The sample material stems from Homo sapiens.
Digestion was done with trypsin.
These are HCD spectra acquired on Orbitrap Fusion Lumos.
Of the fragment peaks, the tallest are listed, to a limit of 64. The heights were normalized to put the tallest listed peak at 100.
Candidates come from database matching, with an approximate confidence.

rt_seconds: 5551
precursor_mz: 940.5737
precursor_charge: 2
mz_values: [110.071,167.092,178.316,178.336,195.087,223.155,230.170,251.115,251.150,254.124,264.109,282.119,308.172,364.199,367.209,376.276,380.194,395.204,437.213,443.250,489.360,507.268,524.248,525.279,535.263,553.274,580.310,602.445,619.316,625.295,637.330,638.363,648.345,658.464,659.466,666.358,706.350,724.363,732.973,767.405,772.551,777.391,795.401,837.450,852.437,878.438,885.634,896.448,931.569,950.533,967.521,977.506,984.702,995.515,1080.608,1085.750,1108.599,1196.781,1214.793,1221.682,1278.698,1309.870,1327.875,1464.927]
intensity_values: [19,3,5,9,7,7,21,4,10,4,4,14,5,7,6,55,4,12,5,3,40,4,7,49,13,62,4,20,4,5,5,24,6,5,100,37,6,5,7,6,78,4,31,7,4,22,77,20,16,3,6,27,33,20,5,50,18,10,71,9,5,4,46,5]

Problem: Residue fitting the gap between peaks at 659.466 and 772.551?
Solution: Difference 113.085, in line with leucine or isoleucine (L/I) (residue mass 113.084).

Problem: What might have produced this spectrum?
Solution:
1) SALSGHLETVILGLLK(tmt) (99%)

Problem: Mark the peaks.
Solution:
376.276	y1 +K(tmt)
489.360	y2 +L
602.445	y3 +L
659.466	y4 +G
772.551	y5 +L
885.634	y6 +I
984.702	y7 +V
1085.750	y8 +T
1214.793	y9 +E
1327.875	y10 +L
1464.927	y11 +H
732.973	y11(2+)
553.274	b6
666.358	b7 +L
795.401	b8 +E
896.448	b9 +T
995.515	b10 +V
1108.599	b11 +I
1221.682	b12 +L
1278.698	b13 +G
1196.781	y9-H2O
1309.870	y10-H2O
535.263	b6-H2O
648.345	b7-H2O
777.391	b8-H2O
878.438	b9-H2O
977.506	b10-H2O
525.279	a6
638.363	a7
767.405	a8
967.521	a10
1080.608	a11
931.569	precursor-H2O(2+)
167.092	internal GH-CO
195.087	internal GH
223.155	internal HL-CO
251.150	internal HL
264.109	internal SGH-H2O
282.119	internal SGH
308.172	internal GHL
380.194	internal HLE
395.204	internal LSGH
437.213	internal GHLE
443.250	internal LETV
110.071	imm H
230.170	intact tag